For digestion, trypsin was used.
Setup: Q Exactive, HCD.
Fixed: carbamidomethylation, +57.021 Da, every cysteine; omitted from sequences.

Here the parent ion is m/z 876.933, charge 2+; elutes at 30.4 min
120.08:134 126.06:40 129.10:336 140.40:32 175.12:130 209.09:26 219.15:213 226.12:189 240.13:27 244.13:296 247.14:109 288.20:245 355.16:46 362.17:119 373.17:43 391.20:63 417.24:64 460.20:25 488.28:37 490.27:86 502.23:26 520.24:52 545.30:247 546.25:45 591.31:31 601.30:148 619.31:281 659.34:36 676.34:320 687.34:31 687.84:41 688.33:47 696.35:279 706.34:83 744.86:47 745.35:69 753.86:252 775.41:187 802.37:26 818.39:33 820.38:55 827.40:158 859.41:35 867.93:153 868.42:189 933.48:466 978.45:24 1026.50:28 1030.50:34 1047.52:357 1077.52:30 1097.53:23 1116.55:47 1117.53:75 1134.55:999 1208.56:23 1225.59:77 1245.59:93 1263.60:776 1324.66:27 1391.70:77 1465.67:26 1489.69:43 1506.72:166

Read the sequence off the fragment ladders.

Precursor m/z 876.933, charge 2+, neutral mass 1751.851 Da.

Start at 19.018 (water plus a proton) and follow the y series from the C-terminus:
y1 175.12: +156.10 = R
y2 288.20: +113.08 = L/I
y3 417.24: +129.04 = E
y4 488.28: +71.04 = A
y5 545.30: +57.02 = G
y6 676.34: +131.04 = M
y7 775.41: +99.07 = V
y9 933.48: +158.07 = a gap consistent with A + S, or G + T
y10 1047.52: +114.04 = N
y11 1134.55: +87.03 = S
y12 1263.60: +129.05 = E
y13 1391.70: +128.10 = K
y14 1506.72: +115.02 = D
Last y ion to whole peptide (MH+): 246.14 = a gap consistent with F + V

Reading from the N-terminal end, the b series starts at a proton (1.007):
b2 247.14: +246.13 = a gap consistent with F + V
b3 362.17: +115.03 = D
b4 490.27: +128.10 = K
b5 619.31: +129.04 = E
b6 706.34: +87.03 = S
b7 820.38: +114.04 = N
b9 978.45: +158.07 = a gap consistent with A + S, or G + T
b10 1077.52: +99.07 = V
b11 1208.56: +131.04 = M
b 1465.67: +257.11 = a gap consistent with A + W, or E + Q
From the last b ion to the whole peptide (MH+, less water): 269.18 = a gap consistent with L/I + R

These singly charged ions give only part of the sequence: <gap 246.13>DKESN<gap 158.07>VMGAELR. Mass does not tell L from I, so L stands for either.

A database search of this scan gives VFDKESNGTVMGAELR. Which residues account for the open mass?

246.13 Da is VF, whose residues add up to 246.137.
158.07 Da is GT, whose residues add up to 158.069.
The peptide's calculated mass is 1751.851 Da.

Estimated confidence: 99%
Peak labels:
  120.08 F immonium
  175.12 y1
  219.15 a2
  244.13 internal DK
  247.14 b2
  288.20 y2
  362.17 b3
  391.20 internal FDK
  417.24 y3
  460.20 internal DKES
  488.28 y4
  490.27 b4
  520.24 internal FDKE
  545.30 y5
  591.31 a5
  601.30 b5-18
  619.31 b5
  676.34 y6
  687.34 y13-18^2+
  687.84 y13-17^2+
  688.33 b6-18
  696.35 y13^2+
  706.34 b6
  744.86 y14-18^2+
  745.35 y14-17^2+
  753.86 y14^2+
  775.41 y7
  802.37 b7-18
  818.39 y15-18^2+
  820.38 b7
  827.40 y15^2+
  867.93 precursor-18^2+
  868.42 precursor-17^2+
  933.48 y9
  978.45 b9
  1030.50 y10-17
  1047.52 y10
  1077.52 b10
  1116.55 y11-18
  1117.53 y11-17
  1134.55 y11
  1208.56 b11
  1245.59 y12-18
  1263.60 y12
  1391.70 y13
  1465.67 b14
  1489.69 y14-17
  1506.72 y14